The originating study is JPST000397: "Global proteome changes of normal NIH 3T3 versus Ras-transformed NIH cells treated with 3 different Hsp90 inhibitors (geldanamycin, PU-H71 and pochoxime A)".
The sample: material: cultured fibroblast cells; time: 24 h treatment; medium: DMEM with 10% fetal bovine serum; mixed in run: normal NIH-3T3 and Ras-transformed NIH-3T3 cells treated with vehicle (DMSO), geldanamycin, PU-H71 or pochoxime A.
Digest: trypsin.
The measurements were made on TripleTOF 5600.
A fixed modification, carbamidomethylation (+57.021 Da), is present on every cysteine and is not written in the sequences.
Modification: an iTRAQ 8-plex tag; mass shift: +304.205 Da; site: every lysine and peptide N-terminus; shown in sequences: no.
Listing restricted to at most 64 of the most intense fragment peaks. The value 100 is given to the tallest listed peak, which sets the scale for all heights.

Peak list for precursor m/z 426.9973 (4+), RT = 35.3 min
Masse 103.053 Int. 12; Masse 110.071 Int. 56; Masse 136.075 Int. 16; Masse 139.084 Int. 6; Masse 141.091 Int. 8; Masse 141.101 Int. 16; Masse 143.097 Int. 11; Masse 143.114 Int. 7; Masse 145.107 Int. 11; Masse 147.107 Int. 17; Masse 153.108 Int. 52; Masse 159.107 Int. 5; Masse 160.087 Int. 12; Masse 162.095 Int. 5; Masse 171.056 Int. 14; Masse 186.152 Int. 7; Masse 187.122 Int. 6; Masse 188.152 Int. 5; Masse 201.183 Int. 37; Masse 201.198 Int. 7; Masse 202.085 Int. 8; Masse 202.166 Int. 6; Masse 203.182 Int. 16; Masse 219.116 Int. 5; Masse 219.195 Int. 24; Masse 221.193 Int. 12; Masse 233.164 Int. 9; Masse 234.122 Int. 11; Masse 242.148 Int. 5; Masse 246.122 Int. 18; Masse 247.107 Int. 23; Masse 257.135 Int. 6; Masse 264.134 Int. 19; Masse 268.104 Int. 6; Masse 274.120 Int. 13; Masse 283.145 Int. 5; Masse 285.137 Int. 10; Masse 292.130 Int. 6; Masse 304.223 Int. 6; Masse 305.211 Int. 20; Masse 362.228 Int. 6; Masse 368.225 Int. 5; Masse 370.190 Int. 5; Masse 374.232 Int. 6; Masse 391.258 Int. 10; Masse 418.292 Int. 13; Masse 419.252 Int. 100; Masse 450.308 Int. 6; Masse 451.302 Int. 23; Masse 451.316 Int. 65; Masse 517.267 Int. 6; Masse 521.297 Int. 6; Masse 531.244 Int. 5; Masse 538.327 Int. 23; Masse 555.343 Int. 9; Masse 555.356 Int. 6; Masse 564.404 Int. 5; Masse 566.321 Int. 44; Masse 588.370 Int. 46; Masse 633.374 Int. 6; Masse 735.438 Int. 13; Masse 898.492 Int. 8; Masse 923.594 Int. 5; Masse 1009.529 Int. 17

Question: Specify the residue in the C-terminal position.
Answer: Lysine, i.e. K.

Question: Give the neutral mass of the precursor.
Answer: Applying (m/z − 1.00728) × 4 yields 1703.960 Da.

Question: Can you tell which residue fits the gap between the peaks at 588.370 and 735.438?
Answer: Observed difference: 147.068. Matching residue: phenylalanine (F). Residue mass: 147.068.

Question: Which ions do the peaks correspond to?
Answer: y1 at 451.316, y2 at 588.370, y3 at 735.438, y3 2+ at 368.225, y4 at 898.492, b1 at 419.252, b2 at 566.321, y5-NH3 at 1009.529, a1 at 391.258, a2 at 538.327, int. IQ at 242.148, imm(H) at 110.071, imm(Y) at 136.075, cleaved tag at 305.211

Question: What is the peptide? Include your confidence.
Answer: NFIQYFHK
Estimated confidence: firm

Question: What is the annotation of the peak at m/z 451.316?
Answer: At m/z 451.316: y1, corresponding to the last residue (K), charge 1+.

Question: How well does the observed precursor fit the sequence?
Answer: The m/z calculates to 426.9975, so the error is -0.5 ppm.

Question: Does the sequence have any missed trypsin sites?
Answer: None were missed.

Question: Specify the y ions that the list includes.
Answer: y1, y2, y3 and y4.